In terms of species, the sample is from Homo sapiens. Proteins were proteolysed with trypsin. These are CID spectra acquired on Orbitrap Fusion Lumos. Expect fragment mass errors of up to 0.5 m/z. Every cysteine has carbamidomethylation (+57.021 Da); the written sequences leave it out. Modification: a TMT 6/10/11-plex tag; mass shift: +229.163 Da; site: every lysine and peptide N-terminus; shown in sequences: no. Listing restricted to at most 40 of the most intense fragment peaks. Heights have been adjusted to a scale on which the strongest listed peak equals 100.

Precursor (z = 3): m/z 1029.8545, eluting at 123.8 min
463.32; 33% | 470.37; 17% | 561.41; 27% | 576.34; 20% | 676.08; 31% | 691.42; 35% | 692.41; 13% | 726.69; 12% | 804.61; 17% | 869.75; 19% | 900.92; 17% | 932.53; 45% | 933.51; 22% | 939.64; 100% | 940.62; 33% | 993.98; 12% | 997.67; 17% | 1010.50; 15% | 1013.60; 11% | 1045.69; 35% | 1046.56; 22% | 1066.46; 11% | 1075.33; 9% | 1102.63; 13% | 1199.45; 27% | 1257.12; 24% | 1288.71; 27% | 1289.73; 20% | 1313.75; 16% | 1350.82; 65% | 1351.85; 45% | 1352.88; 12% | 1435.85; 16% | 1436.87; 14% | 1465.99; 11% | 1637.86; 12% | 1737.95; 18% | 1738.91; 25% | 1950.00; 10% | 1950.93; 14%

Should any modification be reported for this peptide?
No reportable modification.

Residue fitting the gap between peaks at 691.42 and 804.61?
The spacing of 113.19 matches leucine or isoleucine (L/I), whose residue mass is 113.08.

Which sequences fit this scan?
CVSDLQIGGEFSNTPDQAPEHISK 99%

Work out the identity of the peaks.
- 463.32: y(2)
- 470.37: y(6)²⁺
- 576.34: b(3)
- 676.08: y(10)²⁺
- 691.42: b(4)
- 692.41: b(4) M+1
- 726.69: y(11)²⁺
- 804.61: b(5)
- 869.75: b(14)²⁺
- 932.53: b(6)
- 933.51: b(6) M+1
- 939.64: y(6)
- 940.62: y(6) M+1
- 993.98: y(16)²⁺
- 1045.69: b(7)
- 1046.56: b(7) M+1
- 1075.33: b(18)²⁺
- 1102.63: b(8)
- 1199.45: y(20)²⁺
- 1288.71: b(10)
- 1289.73: b(10) M+1
- 1350.82: y(10)
- 1351.85: y(10) M+1
- 1435.85: b(11)
- 1436.87: b(11) M+1
- 1737.95: b(14)
- 1950.00: b(16)
- 1950.93: b(16) M+1

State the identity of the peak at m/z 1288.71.
The signal at m/z 1288.71 corresponds to b(10), namely the first 10 residues (CVSDLQIGGE), charge 1+.

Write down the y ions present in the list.
y2, y6, y10, y11, y16 and y20.

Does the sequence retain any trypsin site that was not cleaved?
Zero missed sites.